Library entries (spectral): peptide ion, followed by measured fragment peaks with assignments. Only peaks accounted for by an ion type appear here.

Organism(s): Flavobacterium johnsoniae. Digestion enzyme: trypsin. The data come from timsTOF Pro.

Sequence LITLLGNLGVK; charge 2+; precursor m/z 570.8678
328.2201[4%] <b3>
342.1787[5%] <int(GNLG)>
416.2867[5%] <y4>
441.3063[3%] <b4>
505.8181[6%] <y10-NH3++>
587.3517[57%] <y6>
700.4346[52%] <y7>
813.5180[27%] <y8>
914.5671[100%] <y9>
Probability: 99%

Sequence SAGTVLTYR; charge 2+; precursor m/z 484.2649
329.1848[14%] <int(AGTV)>
338.1834[9%] <y2>
398.2013[11%] <b5-H2O>
416.2152[12%] <b5>
439.2298[16%] <y3>
552.3181[66%] <y4>
633.3778[9%] <y5-H2O>
651.3749[35%] <y5>
791.4377[10%] <y7-H2O>
809.4548[100%] <y7>
Probability: 99%